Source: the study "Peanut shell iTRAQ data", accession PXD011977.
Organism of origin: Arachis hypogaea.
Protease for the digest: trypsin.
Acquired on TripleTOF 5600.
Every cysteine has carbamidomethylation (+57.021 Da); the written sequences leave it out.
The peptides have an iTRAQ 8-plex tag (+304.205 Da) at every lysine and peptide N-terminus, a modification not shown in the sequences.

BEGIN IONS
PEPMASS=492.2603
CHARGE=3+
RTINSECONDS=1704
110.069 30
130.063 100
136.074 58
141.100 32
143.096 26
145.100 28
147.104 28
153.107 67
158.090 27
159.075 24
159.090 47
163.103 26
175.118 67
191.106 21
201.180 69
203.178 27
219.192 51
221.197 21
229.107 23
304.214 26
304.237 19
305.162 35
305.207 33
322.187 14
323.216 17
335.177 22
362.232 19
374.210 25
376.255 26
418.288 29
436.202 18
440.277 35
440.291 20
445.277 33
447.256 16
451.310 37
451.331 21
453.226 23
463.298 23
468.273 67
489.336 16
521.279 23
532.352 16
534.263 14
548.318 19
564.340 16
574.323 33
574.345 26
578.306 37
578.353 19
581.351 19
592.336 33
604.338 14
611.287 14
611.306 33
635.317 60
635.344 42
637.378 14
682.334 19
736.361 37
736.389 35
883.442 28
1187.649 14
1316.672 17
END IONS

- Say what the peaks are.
  175.118 y1 +R; 374.210 y3 +QA; 521.279 y4 +F; 578.306 y5 +G; 635.317 y6 +G; 736.361 y7 +T; 883.442 y8 +F; 592.336 b2 +WT; 158.090 y1-NH3; 574.323 b2-H2O; 463.298 a1; 564.340 a2; 159.090 W immonium

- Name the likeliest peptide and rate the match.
    WTFTGGFQAR (prob. 99%)

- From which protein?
  Pyruvate kinase (Ahy_B02g059973, A0A445AHK9), residues 486 to 495; number of other genes with the same peptide: 1.

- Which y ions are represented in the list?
  y1, y3, y4, y5, y6, y7 and y8.

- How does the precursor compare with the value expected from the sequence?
  From the calculated m/z, 492.2630, an error of -5.5 ppm follows.